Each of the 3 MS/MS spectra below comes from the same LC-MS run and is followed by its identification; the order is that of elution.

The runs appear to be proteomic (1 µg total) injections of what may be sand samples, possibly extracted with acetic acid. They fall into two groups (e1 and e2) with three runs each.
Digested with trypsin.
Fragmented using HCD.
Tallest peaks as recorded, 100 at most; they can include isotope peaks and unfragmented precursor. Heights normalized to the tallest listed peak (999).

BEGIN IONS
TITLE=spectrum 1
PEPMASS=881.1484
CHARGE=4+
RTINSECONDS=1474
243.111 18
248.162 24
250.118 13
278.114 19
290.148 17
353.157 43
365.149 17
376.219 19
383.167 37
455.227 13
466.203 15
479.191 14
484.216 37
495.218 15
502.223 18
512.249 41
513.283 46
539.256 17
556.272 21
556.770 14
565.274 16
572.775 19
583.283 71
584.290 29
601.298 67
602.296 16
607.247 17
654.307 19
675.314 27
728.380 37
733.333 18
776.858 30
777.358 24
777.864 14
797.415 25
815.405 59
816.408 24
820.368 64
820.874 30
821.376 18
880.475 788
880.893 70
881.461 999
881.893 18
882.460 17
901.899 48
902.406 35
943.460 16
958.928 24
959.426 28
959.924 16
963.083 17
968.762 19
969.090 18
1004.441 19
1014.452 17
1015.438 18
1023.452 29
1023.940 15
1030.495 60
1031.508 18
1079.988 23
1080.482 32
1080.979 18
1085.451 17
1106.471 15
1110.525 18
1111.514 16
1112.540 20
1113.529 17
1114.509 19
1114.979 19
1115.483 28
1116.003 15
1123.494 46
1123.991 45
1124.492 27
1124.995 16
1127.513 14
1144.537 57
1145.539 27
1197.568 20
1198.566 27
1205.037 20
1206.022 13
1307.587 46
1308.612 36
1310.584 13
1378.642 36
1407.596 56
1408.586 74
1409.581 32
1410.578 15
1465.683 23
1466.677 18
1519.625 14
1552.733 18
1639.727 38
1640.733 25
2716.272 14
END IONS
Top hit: VTGGGTGAPVSNNYSNQNYSSSAYNSQSSQHQTK as its M+1 isotope - highly likely
Matched intensity: 39% | Cleavages seen: 20 of 33
Ions assigned:
243.111,internal NQ
248.162,y2
250.118,internal NY-CO
278.114,internal NY
353.157,internal SQH
365.149,internal NYS
376.219,y3
455.227,b6-H2O
479.191,internal SNNY
512.249,b7-H2O
513.283,y4
572.775,y10 2+
583.283,b8-H2O
584.290,b8-H2O 13C
601.298,b8
602.296,b8 13C
654.307,y11 2+
675.314,internal PVSNNY
728.380,y6
733.333,y13 2+
776.858,y14 2+
777.358,y14 2+ 13C
777.864,y14 2+ 13C2
797.415,b10
815.405,y7
816.408,y7 13C
820.368,y15 2+
820.874,y15 2+ 13C
821.376,y15 2+ 13C2
901.899,y16 2+
902.406,y16 2+ 13C
943.460,y8
958.928,y17 2+
959.426,y17 2+ 13C
959.924,y17 2+ 13C2
1014.452,y18-NH3 2+
1030.495,y9
1079.988,y19 2+
1080.482,y19 2+ 13C
1080.979,y19 2+ 13C2
1112.540,b13
1114.509,y20-H2O 2+
1114.979,y20-NH3 2+
1115.483,y20-NH3 2+ 13C
1123.494,y20 2+
1123.991,y20 2+ 13C
1124.492,y20 2+ 13C2
1124.995,y20 2+ 13C3
1127.513,y10-NH3
1144.537,y10
1145.539,y10 13C
1205.037,y21 2+
1307.587,y11
1310.584,y23-NH3 2+
1378.642,y12
1465.683,y13
1466.677,y13 13C
1552.733,y14
1639.727,y15
1640.733,y15 13C

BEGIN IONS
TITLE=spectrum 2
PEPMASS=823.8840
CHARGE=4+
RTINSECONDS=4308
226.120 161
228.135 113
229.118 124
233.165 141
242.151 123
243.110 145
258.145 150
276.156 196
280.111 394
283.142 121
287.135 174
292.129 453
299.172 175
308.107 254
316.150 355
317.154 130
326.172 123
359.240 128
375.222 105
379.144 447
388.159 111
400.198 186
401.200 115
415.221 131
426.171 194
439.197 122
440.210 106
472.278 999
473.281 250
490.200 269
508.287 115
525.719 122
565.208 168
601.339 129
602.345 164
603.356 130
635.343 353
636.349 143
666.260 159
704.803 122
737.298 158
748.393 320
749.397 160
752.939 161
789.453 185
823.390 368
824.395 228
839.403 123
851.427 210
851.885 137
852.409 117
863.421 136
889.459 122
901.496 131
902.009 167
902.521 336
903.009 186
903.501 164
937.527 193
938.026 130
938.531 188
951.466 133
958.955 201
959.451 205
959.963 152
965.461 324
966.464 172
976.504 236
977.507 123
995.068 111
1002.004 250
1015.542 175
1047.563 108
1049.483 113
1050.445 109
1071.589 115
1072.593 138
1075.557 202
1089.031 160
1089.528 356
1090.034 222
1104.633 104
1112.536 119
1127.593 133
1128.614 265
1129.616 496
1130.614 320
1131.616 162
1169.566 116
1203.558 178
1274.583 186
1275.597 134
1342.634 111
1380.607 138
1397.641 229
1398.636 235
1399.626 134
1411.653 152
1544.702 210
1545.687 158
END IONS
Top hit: C[Carbamidomethyl]FAADTANQAATNAVQIFGGNGFNSEYPVEK as its M+1 isotope - highly likely
Matched intensity: 32% | Cleavages seen: 16 of 30
Ions assigned:
258.145,y2-H2O
276.156,y2
280.111,a2
287.135,internal TAN
299.172,internal AVQ
308.107,b2
326.172,internal PVE
375.222,y3
379.144,b3
472.278,y4
473.281,y4 13C
565.208,b5
635.343,y5
636.349,y5 13C
666.260,b6
737.298,b7
851.427,y7
965.461,y8
966.464,y8 13C
1050.445,b10
1112.536,y9
1169.566,y10
1380.607,y13-NH3
1397.641,y13
1398.636,y13 13C
1544.702,y14

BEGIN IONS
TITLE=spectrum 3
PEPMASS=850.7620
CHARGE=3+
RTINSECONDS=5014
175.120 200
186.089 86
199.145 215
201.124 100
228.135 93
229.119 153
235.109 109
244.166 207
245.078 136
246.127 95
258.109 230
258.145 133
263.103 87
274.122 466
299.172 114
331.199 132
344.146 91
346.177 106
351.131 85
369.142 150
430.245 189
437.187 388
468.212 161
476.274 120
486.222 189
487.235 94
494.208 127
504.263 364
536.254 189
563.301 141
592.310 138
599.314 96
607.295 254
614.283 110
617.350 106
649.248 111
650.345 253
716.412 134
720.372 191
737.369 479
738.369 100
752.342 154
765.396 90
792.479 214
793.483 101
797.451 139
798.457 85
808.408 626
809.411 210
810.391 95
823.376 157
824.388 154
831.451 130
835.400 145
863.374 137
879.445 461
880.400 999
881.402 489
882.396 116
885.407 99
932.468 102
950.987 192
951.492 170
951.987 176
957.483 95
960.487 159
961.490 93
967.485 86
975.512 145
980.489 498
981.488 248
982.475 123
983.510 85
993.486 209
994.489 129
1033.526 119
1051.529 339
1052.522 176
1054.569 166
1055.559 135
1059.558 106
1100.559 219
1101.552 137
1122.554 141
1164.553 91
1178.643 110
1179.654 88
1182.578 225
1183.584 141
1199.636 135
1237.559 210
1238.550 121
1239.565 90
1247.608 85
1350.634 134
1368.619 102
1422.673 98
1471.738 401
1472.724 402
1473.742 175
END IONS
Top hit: VVLSGNNITSDVIDEIGAC[Carbamidomethyl]FNSPK as its M+1 isotope - almost certain
Matched intensity: 22% | Cleavages seen: 12 of 23
Ions assigned:
199.145,b2
244.166,y2
258.145,internal LSG
331.199,y3
592.310,y5
752.342,y6
797.451,b8
798.457,b8 13C
823.376,y7
863.374,y8-NH3
880.400,y8
881.402,y8 13C
993.486,y9
994.489,y9 13C
1100.559,b11
1199.636,b12
1237.559,y11
1350.634,y12